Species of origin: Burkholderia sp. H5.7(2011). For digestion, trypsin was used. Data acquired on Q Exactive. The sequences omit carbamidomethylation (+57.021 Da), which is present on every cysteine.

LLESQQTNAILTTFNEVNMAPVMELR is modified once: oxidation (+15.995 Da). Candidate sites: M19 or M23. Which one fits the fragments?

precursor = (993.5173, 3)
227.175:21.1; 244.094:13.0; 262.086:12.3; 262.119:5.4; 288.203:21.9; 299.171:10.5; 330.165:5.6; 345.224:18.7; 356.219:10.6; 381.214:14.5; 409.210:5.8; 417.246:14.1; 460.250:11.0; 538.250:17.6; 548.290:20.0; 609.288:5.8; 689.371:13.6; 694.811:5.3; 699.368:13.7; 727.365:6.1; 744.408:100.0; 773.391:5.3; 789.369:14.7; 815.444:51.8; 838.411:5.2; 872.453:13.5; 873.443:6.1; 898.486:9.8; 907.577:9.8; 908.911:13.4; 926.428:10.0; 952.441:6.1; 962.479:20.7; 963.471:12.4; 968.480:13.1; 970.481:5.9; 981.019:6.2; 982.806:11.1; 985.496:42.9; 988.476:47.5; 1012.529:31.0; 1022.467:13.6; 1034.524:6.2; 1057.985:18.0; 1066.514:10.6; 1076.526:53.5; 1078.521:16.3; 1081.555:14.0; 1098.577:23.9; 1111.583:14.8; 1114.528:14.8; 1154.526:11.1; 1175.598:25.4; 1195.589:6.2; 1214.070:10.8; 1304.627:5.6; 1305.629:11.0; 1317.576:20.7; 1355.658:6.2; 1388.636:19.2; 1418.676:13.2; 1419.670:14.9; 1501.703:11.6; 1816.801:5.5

Judged by y4 at 548.290, y6 at 744.408 and y7 at 815.444, the fit is to M19 and not to M23. The modification lies on M19, hence LLESQQTNAILTTFNEVNM[Oxidation]APVMELR.

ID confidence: 90%
Peaks accounted for: y6 744.408; y9 1076.526; y7 815.444; b9 985.496; y9-CH4SO 1012.529; y10 1175.598; b10 1098.577; y2 288.203; b2 227.175; y8 962.479; y4 548.290; y12 13C 1419.670; y3 417.246; b10-NH3 1081.555; b6 699.368; y12 1418.676; NE internal 244.094; NM[Oxidation] internal 262.086; b3 356.219; NAI internal 299.171; y8-CH4SO 898.486; y21-H2O++ 1195.589; y11 1304.627; LES internal 330.165; FN internal 262.119